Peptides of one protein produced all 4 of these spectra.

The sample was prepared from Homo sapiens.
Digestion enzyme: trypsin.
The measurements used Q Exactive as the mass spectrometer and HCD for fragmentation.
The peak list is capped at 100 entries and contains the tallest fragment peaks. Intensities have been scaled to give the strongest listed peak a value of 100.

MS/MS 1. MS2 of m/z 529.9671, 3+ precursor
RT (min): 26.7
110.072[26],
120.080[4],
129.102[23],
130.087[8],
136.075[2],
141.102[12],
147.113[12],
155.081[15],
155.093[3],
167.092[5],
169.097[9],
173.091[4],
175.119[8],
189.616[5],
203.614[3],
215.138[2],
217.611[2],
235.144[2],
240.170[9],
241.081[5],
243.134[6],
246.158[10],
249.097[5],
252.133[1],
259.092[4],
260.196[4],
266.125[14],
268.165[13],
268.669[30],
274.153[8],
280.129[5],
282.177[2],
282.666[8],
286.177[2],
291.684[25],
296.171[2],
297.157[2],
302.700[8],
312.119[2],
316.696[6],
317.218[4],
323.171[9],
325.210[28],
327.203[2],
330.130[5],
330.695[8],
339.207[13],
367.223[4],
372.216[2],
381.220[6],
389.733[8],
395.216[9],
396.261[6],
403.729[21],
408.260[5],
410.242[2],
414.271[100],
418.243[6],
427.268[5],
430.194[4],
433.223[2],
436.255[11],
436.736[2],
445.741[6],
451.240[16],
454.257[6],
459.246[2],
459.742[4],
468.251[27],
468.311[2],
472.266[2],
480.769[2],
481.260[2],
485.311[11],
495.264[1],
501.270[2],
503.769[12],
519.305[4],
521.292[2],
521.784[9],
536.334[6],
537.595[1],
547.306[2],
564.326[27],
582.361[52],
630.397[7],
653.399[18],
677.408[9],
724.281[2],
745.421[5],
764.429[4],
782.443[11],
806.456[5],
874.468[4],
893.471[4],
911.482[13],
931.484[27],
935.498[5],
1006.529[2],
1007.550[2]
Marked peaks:
* 147.113 = y1 +K
* 260.196 = y2 +I
* 317.218 = y3 +G
* 414.271 = y4 +P
* 485.311 = y5 +A
* 582.361 = y6 +P
* 291.684 = y6++
* 653.399 = y7 +A
* 327.203 = y7++
* 782.443 = y8 +E
* 911.482 = y9 +E
* 266.125 = b2 +HQ
* 451.240 = b3 +K(+57.02)
* 564.326 = b4 +I
* 282.666 = b4++
* 677.408 = b5 +I
* 339.207 = b5++
* 806.456 = b6 +E
* 403.729 = b6++
* 935.498 = b7 +E
* 468.251 = b7++
* 1006.529 = b8 +A
* 503.769 = b8++
* 129.102 = y1-H2O
* 130.087 = y1-NH3
* 396.261 = y4-H2O
* 764.429 = y8-H2O
* 893.471 = y9-H2O
* 1007.550 = y10-NH3
* 249.097 = b2-NH3
* 217.611 = b3-NH3++
* 274.153 = b4-NH3++
* 330.695 = b5-NH3++
* 395.216 = b6-NH3++
* 459.246 = b7-H2O++
* 459.742 = b7-NH3++
* 536.334 = a4
* 141.102 = AP-CO internal
* 155.081 = PG internal
* 169.097 = AP internal
* 215.138 = IE-CO internal
* 241.081 = EE-H2O internal
* 243.134 = IE internal
* 259.092 = EE internal
* 268.165 = PGI internal
* 312.119 = EEA-H2O internal
* 323.171 = PAPG internal
* 330.130 = EEA internal
* 427.268 = QK(+57.02)I internal
* 436.255 = PAPGI internal
* 110.072 = imm(H)
Assignment: HQK(+57.02)IIEEAPAPGIK
Estimated confidence: 0.90

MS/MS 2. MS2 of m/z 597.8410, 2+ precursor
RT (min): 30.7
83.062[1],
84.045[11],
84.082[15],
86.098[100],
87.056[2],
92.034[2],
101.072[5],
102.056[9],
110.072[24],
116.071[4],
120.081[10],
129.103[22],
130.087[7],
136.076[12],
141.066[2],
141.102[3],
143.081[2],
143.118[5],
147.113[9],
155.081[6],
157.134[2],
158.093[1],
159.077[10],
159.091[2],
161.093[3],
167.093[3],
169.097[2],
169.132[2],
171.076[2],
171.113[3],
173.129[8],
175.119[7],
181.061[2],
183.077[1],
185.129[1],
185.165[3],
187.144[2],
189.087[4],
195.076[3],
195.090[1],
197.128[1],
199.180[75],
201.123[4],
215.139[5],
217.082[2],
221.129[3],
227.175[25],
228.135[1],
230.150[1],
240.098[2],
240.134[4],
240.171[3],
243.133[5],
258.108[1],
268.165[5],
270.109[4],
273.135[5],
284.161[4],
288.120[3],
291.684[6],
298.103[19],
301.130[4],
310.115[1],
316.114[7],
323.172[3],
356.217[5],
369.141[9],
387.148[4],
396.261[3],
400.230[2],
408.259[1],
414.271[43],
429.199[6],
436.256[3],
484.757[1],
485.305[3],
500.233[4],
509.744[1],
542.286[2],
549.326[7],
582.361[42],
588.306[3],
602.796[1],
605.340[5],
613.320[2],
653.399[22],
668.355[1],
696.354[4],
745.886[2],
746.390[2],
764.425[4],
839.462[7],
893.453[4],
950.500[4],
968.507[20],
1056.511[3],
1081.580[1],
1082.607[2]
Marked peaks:
* 147.113 = y1 +K
* 414.271 = y4 +PGI
* 485.305 = y5 +A
* 582.361 = y6 +P
* 291.684 = y6++
* 653.399 = y7 +A
* 839.462 = y8 +E(+57.02)
* 968.507 = y9 +E
* 484.757 = y9++
* 1081.580 = y10 +I
* 227.175 = b2 +II
* 356.217 = b3 +E
* 542.286 = b4 +E(+57.02)
* 613.320 = b5 +A
* 129.103 = y1-H2O
* 130.087 = y1-NH3
* 396.261 = y4-H2O
* 950.500 = y9-H2O
* 199.180 = a2
* 141.102 = AP-CO internal
* 143.118 = GI-CO internal
* 155.081 = PG internal
* 169.097 = AP internal
* 171.113 = GI internal
* 215.139 = IE-CO internal
* 240.098 = E(+57.02)A-H2O internal
* 240.134 = APA internal
* 243.133 = IE internal
* 258.108 = E(+57.02)A internal
* 268.165 = PGI internal
* 288.120 = EE(+57.02)-CO internal
* 298.103 = EE(+57.02)-H2O internal
* 316.114 = EE(+57.02) internal
* 323.172 = PAPG internal
* 369.141 = EE(+57.02)A-H2O internal
* 387.148 = EE(+57.02)A internal
* 429.199 = IEE(+57.02) internal
* 436.256 = PAPGI internal
* 500.233 = IEE(+57.02)A internal
* 84.045 = imm(E-H2O)
* 84.082 = imm(K-NH3)
* 86.098 = imm(L/I)
* 102.056 = imm(E)
Assignment: IIEE(+57.02)APAPGIK
Estimated confidence: 0.90

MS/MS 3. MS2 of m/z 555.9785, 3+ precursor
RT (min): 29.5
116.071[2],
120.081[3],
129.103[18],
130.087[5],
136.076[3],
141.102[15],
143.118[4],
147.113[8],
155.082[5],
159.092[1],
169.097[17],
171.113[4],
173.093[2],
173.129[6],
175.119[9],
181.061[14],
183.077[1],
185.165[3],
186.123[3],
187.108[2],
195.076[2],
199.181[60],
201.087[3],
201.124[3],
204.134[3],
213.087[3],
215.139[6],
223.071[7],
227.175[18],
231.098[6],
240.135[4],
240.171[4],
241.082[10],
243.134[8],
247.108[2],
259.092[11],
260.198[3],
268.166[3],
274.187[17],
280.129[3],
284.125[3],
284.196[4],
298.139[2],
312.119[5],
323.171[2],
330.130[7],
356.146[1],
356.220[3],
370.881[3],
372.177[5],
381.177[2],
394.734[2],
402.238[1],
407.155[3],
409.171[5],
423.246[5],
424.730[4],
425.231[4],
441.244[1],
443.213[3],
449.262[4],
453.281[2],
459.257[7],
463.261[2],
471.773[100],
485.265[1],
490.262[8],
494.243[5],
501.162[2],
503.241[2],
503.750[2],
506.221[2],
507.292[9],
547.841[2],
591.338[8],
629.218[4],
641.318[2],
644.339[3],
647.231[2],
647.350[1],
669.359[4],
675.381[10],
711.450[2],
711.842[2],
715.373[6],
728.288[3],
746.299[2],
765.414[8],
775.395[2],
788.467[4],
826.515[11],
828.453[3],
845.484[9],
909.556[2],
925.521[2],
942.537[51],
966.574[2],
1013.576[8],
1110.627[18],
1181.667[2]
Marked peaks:
* 175.119 = y1 +R
* 274.187 = y2 +V
* 490.262 = y4 +SE
* 675.381 = y5 +K(+57.02)
* 788.467 = y6 +I
* 394.734 = y6++
* 845.484 = y7 +G
* 423.246 = y7++
* 942.537 = y8 +P
* 471.773 = y8++
* 1013.576 = y9 +A
* 507.292 = y9++
* 1110.627 = y10 +P
* 1181.667 = y11 +A
* 591.338 = y11++
* 227.175 = b2 +II
* 356.220 = b3 +E
* 485.265 = b4 +E
* 828.453 = y7-NH3
* 463.261 = y8-NH3++
* 647.350 = y12-NH3++
* 199.181 = a2
* 141.102 = AP-CO internal
* 143.118 = GI-CO internal
* 155.082 = PG internal
* 169.097 = AP internal
* 171.113 = GI internal
* 173.093 = EA-CO internal
* 183.077 = EA-H2O internal
* 201.087 = EA internal
* 215.139 = IE-CO internal
* 231.098 = EE-CO internal
* 240.135 = APA internal
* 241.082 = EE-H2O internal
* 243.134 = IE internal
* 259.092 = EE internal
* 268.166 = PGI internal
* 280.129 = EAP-H2O internal
* 298.139 = EAP internal
* 312.119 = EEA-H2O internal
* 323.171 = PAPG internal
* 330.130 = EEA internal
* 372.177 = IEE internal
* 443.213 = IEEA internal
* 453.281 = PGIK(+57.02) internal
* 669.359 = PGIK(+57.02)SE internal
Assignment: IIEEAPAPGIK(+57.02)SEVR
Estimated confidence: 0.85

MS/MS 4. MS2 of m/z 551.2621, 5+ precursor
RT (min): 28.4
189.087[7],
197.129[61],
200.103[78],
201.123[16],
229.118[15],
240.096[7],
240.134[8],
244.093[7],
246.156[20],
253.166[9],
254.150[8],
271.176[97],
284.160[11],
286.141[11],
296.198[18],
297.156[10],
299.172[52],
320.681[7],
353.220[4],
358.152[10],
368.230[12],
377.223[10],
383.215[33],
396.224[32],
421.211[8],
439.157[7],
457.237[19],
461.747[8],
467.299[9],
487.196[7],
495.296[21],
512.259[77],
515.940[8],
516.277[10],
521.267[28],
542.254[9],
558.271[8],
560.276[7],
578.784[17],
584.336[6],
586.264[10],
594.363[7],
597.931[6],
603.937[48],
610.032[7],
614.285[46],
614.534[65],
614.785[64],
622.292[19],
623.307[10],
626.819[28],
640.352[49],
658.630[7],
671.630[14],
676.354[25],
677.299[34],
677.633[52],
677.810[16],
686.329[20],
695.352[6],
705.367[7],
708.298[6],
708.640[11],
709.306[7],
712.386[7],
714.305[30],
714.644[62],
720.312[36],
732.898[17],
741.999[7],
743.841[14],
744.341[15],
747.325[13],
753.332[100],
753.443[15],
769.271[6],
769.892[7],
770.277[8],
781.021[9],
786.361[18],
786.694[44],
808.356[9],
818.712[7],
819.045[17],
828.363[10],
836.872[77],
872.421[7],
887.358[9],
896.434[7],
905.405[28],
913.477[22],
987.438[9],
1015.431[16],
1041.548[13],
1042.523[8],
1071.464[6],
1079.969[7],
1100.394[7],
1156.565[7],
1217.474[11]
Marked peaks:
* 246.156 = y2 +AR
* 383.215 = y3 +H
* 512.259 = y4 +E
* 640.352 = y5 +K
* 320.681 = y5++
* 753.443 = y6 +L
* 377.223 = y6++
* 913.477 = y7 +C(+57.02)
* 457.237 = y7++
* 521.267 = y8++ +Q
* 1156.565 = y9 +D
* 578.784 = y9++
* 622.292 = y10++ +S
* 686.329 = y11++ +Q
* 743.841 = y12++ +D
* 808.356 = y13++ +E
* 836.872 = y14++ +G
* 905.405 = y15++ +H
* 603.937 = y15+++
* 1015.431 = y17++ +GY
* 677.299 = y17+++
* 1079.969 = y18++ +E
* 720.312 = y18+++
* 753.332 = y19+++ +V
* 786.361 = y20+++ +V
* 818.712 = y21+++ +P
* 200.103 = b3 +AAG
* 299.172 = b4 +V
* 396.224 = b5 +P
* 495.296 = b6 +V
* 594.363 = b7 +V
* 896.434 = y7-NH3
* 677.810 = y11-NH3++
* 828.363 = y14-NH3++
* 1071.464 = y18-NH3++
* 560.276 = b12-H2O++
* 271.176 = a4
* 368.230 = a5
* 467.299 = a6
* 197.129 = VP internal
* 201.123 = VE-CO internal
* 229.118 = VE internal
* 244.093 = DQ internal
* 254.150 = GVP internal
* 286.141 = VEG internal
* 296.198 = VPV internal
* 353.220 = GVPV internal
* 358.152 = GYH internal
* 439.157 = HGED internal
* 487.196 = EGYH internal
* 677.633 = y17+++ M+1
* 744.341 = y12++ M+1
* 786.694 = y20+++ M+1
* 819.045 = y21+++ M+1
Assignment: AAGVPVVEGYHGEDQSDQC(+57.02)LKEHAR
Estimated confidence: 0.99

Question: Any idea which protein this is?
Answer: Methylcrotonoyl-CoA carboxylase subunit alpha, mitochondrial (MCCC1, Q96RQ3).

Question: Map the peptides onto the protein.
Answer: AAGVPVVEGYHGEDQSDQCLKEHAR (172-196), HQKIIEEAPAPGIK (282-295), IIEEAPAPGIK (285-295), IIEEAPAPGIKSEVR (285-299).

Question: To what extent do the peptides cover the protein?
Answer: Together they cover 43 out of 725 residues (6%).